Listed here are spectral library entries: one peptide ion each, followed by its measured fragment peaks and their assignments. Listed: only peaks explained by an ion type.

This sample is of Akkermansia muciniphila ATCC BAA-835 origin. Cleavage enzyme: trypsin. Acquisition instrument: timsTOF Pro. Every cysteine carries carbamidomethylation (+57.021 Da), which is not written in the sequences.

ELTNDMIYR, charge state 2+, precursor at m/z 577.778
215.1382 199 a2
225.1226 32 b2-H2O
243.1341 65 b2
326.1713 101 b3-H2O
331.1235 64 internal-TND
338.1811 494 y2
361.1158 24 internal-NDM
440.2151 44 b4-H2O
451.2648 377 y3
504.2489 31 y8-H2O²⁺
555.2397 198 b5-H2O
556.2244 28 b5-NH3
568.7752 33 precursor-H2O²⁺
569.2717 43 precursor-H2O²⁺ isotope
573.2514 30 b5
582.3033 610 y4
679.3162 26 y5-H2O
680.3089 26 y5-NH3
686.2722 38 b6-H2O
697.3311 726 y5
794.3483 273 y6-NH3
800.3401 41 b7-NH3
811.3721 724 y6
895.3951 189 y7-NH3
912.4212 999 y7
Estimated confidence: secure, 99%

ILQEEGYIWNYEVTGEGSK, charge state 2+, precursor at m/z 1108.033
291.1673 53 y3
355.2323 41 b3
420.2068 19 y4
477.2277 96 y5
484.2744 50 b4
500.2319 29 internal-LQEE
578.2755 114 y6
585.3257 19 a5
613.3173 117 b5
652.3233 13 b6-H2O
670.3406 52 b6
677.3425 63 y7
788.3806 12 y8-H2O
805.4111 14 a7
806.3855 74 y8
816.3740 35 b7-NH3
833.4052 113 b7
918.4919 13 a8
928.4790 13 b8-H2O
946.4850 199 b8
969.4408 45 y9
1083.4955 66 y10
1099.5155 50 precursor-NH3²⁺
1132.5748 37 b9
1269.5792 49 y11
1988.8844 83 y17
2215.0510 999 precursor
Estimated confidence: secure, 99%

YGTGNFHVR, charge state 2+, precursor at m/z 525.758
274.1896 60 y2
294.1450 39 a3
304.1271 73 b3-H2O
356.6790 43 y6-NH3²⁺
365.1906 46 y6²⁺
394.2163 43 y3-NH3
411.2437 180 y3
476.1745 56 b5-NH3
516.7583 120 precursor-H2O²⁺
558.3093 418 y4
672.3633 98 y5
729.3811 566 y6
777.3238 41 b7
812.4227 57 y7-H2O
813.3919 72 y7-NH3
830.4203 391 y7
869.4346 72 y8-H2O
887.4467 999 y8
Estimated confidence: secure, 99%

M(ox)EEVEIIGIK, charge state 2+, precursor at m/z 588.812
249.0907 78 a2
259.0760 30 b2-H2O
260.1978 22 y2
277.0854 117 b2
317.2181 147 y3
340.1499 16 internal-EEV-H2O
342.1290 45 b3-CH4SO
358.1599 28 internal-EEV
388.1171 13 b3-H2O
406.1270 200 b3
430.3006 147 y4
441.1969 26 b4-CH4SO
471.2435 17 internal-EVEI
477.2009 28 a4
487.2001 14 internal-EEVE
505.1943 72 b4
543.3847 166 y5
570.2377 37 b5-CH4SO
616.2235 16 b5-H2O
634.2348 82 b5
654.4155 35 y6-H2O
672.4266 385 y6
683.3231 43 b6-CH4SO
747.3198 62 b6
771.4952 428 y7
796.4031 15 b7-CH4SO
853.4255 34 b8-CH4SO
860.4064 26 b7
882.5267 44 y8-H2O
900.5377 366 y8
917.4269 34 b8
1011.5704 30 y9-H2O
1029.5797 116 y9
1176.6171 999 precursor
Estimated confidence: secure, 99%